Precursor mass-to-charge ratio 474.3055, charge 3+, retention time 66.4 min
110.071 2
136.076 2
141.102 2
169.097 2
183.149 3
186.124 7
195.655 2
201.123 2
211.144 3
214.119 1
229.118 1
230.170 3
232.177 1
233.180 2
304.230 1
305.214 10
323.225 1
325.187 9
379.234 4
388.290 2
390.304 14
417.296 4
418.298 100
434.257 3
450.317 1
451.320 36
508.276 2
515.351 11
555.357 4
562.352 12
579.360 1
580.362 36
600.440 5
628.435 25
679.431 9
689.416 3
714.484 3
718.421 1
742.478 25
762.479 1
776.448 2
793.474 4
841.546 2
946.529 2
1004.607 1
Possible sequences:
#1 (tmtpro)-IPLNVEK(tmtpro) [high]
Elemental formula: C53[13C]14H115N11[15N]4O17
Error: +0.0 ppm
Explained intensity: 87%
Cleavages seen: 6 of 6
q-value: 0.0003
Source protein: Acetyl-CoA carboxylase 1 (Acaca, P11497)
Protein positions: 909-915
Residues whose order the peaks leave open: none
Identified fragments:
110.071 2 n/a
136.076 2 n/a
141.102 2 n/a
169.097 2 n/a
183.149 3 internal PL-CO
186.124 7 internal NV-CO
195.655 2 n/a
201.123 2 internal VE-CO
211.144 3 internal PL
214.119 1 internal NV
229.118 1 internal VE
230.170 3 n/a
232.177 1 n/a
233.180 2 n/a
304.230 1 n/a
305.214 10 tag ion
323.225 1 n/a
325.187 9 internal PLN
379.234 4 n/a
388.290 2 n/a
390.304 14 a1
417.296 4 n/a
418.298 100 b1
434.257 3 n/a
450.317 1 n/a
451.320 36 y1
508.276 2 n/a
515.351 11 b2
555.357 4 n/a
562.352 12 y2-H2O
579.360 1 n/a
580.362 36 y2
600.440 5 a3
628.435 25 b3
679.431 9 y3
689.416 3 n/a
714.484 3 a4
718.421 1 n/a
742.478 25 b4
762.479 1 n/a
776.448 2 y4-NH3
793.474 4 y4
841.546 2 b5
946.529 2 n/a
1004.607 1 n/a

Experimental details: Sample species: Rattus norvegicus. Sample conditions: material: hippocampus; time: aged (70 weeks old at start); tmt mix: ethanol gavage and water gavage rats; fraction: 13. Digested with trypsin. Run on Q Exactive HF.